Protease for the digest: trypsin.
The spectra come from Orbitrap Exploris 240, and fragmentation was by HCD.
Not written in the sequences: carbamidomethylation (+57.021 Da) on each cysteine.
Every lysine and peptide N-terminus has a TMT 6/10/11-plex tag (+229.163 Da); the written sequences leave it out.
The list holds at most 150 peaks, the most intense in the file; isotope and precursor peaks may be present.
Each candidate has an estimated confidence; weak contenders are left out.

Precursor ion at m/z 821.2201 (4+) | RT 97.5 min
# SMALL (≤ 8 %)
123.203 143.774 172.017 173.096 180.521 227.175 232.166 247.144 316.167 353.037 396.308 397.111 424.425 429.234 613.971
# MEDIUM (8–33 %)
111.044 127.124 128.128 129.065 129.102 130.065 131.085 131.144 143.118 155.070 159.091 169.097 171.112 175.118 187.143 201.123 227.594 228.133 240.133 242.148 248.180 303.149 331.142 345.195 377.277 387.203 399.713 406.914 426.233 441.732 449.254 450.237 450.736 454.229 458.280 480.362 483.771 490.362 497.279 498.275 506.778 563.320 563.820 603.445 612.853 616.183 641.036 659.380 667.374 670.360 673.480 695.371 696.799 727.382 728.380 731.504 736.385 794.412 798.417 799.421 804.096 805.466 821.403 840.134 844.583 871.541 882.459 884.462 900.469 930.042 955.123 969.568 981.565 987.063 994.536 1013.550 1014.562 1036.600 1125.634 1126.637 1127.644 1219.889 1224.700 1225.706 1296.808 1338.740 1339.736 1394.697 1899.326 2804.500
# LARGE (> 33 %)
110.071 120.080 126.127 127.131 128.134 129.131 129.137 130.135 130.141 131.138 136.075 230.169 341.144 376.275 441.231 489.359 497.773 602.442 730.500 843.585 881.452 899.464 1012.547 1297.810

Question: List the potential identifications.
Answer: DIPN(+0.98)GATLLVGGFGLCGIPENLIGALLK (prob. 0.98)

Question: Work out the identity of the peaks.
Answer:
120.080	F immonium
126.127	tag reporter
127.124	tag reporter
127.131	tag reporter
128.128	tag reporter
128.134	tag reporter
129.065	int. GA
129.131	tag reporter
129.137	tag reporter
130.135	tag reporter
130.141	tag reporter
131.138	tag reporter
131.144	tag reporter
143.118	int. GL-CO
171.112	int. GL
227.175	int. LL
228.133	int. NL
230.169	whole tag
242.148	int. IGA
331.142	int. GLC
341.144	int. PEN
345.195	b1
376.275	y1
377.277	y1 isotope
454.229	int. IPEN
458.280	b2
489.359	y2
490.362	y2 isotope
602.442	y3
603.445	y3 isotope
670.360	b4
673.480	y4
727.382	b5
728.380	b5 isotope
730.500	y5
731.504	y5 isotope
798.417	b6
799.421	b6 isotope
805.466	y13-NH3++
843.585	y6
844.583	y6 isotope
881.452	b7-H2O
882.459	b7-H2O isotope
899.464	b7
900.469	b7 isotope
994.536	b8-H2O
1012.547	b8
1013.550	b8 isotope
1014.562	b8 2nd isotope
1125.634	b9
1126.637	b9 isotope
1127.644	b9 2nd isotope
1224.700	b10
1225.706	b10 isotope
1296.808	y10
1297.810	y10 isotope
1338.740	b12
1339.736	b12 isotope

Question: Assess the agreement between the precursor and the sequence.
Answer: Computed m/z 821.2200, giving +0.1 ppm error.

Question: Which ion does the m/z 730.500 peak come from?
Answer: The signal at m/z 730.500 is annotated y5: the last 5 residues (GALLK), charge 1+.

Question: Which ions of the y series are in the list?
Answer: y1, y2, y3, y4, y5, y6 and y10.